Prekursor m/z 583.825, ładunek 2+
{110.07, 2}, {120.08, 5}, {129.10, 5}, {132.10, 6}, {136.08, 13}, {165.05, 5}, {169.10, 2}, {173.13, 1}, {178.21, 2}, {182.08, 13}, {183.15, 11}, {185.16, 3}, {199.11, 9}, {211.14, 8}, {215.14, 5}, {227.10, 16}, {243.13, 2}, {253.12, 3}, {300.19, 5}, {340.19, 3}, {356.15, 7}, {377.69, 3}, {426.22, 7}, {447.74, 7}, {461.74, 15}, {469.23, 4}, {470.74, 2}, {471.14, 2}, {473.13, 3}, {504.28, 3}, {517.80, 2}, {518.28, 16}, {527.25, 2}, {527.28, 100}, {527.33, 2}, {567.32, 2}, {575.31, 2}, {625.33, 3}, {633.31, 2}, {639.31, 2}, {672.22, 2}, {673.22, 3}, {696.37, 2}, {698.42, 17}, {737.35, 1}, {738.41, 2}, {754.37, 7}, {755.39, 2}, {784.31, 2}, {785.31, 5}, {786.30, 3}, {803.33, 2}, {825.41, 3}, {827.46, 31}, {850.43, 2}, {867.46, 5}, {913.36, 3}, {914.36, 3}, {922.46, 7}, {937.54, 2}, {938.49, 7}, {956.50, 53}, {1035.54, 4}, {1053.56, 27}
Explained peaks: y1 +L 132.10, y3 +PA 300.19, y6 +IRE 698.42, y7 +E 827.46, y8 +E 956.50, y9 +P 1053.56, y9++ 527.28, b2 +LP 211.14, b3 +E 340.19, b4 +E 469.23, b6 +IR 738.41, b7 +E 867.46, b9 +PA 1035.54, b9++ 518.28, y5-H2O 567.32, y8-H2O 938.49, b7-NH3 850.43, a2 183.15, precursor-NH3++ 575.31, internal-PA 169.10, internal-PE-CO 199.11, internal-EI-CO 215.14, internal-PE 227.10, internal-EI 243.13, internal-PEE 356.15, internal-PEEIR 625.33, internal-PEEIRE 754.37
Best hit: LPEEIREPAL (high, 99%)
Modifications: none; Formula: C52H87N13O17; Monoisotopic mass: 1165.6343 Da; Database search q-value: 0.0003; Source protein: Kinetochore-associated protein NSL1 homolog (NSL1, Q96IY1); Position in protein: 64-73; Protein's organism: Homo sapiens; Neutral mass: 1165.635 Da

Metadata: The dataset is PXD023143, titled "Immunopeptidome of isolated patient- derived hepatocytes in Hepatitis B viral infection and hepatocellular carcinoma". The sample derives from Homo sapiens. Recorded for this sample: extract: HLA-I bound peptides (immunoprecipitation). Enzyme: none (no digestion step). The instrument was Orbitrap Fusion Lumos, and the fragmentation method was HCD.